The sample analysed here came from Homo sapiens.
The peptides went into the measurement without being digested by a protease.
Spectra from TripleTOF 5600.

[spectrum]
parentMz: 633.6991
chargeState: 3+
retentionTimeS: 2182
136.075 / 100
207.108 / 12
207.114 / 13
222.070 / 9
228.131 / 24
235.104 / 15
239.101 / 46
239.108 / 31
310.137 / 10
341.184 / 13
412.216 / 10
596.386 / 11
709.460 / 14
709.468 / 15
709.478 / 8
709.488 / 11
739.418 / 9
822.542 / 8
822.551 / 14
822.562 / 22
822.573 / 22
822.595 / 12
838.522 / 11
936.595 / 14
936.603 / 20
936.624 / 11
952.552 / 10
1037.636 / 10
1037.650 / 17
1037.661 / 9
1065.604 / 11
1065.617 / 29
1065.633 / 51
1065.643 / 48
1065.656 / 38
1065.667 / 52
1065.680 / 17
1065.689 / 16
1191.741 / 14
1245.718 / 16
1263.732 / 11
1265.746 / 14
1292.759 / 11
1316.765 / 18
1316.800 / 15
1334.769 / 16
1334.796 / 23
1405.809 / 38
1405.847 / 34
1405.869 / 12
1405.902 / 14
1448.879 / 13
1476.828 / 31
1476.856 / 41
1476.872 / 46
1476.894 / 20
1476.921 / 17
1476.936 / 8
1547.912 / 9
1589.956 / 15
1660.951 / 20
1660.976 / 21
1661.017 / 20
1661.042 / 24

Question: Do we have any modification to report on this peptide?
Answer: None to report.

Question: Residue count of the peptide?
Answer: Residue count: 18.

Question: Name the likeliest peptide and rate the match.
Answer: LNVLRIINEPTAAAIAYG
Assignment confidence: 99%

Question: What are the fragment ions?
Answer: 239.101 -> y2 | 310.137 -> y3 | 228.131 -> b2 | 596.386 -> b5 | 709.468 -> b6 | 822.551 -> b7 | 936.595 -> b8 | 1065.643 -> b9 | 1263.732 -> b11 | 1334.769 -> b12 | 1405.809 -> b13 | 1476.856 -> b14 | 1660.976 -> b16 | 1245.718 -> b11-18 | 1316.765 -> b12-18 | 1037.636 -> a9 | 341.184 -> internal PTAA | 412.216 -> internal PTAAA | 136.075 -> imm. Y

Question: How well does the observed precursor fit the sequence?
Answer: The calculated m/z is 633.6948, so the error is +6.8 ppm.

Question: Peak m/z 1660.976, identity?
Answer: What appears at m/z 1660.976 is b16, namely the first 16 residues (LNVLRIINEPTAAAIA), charge 1+.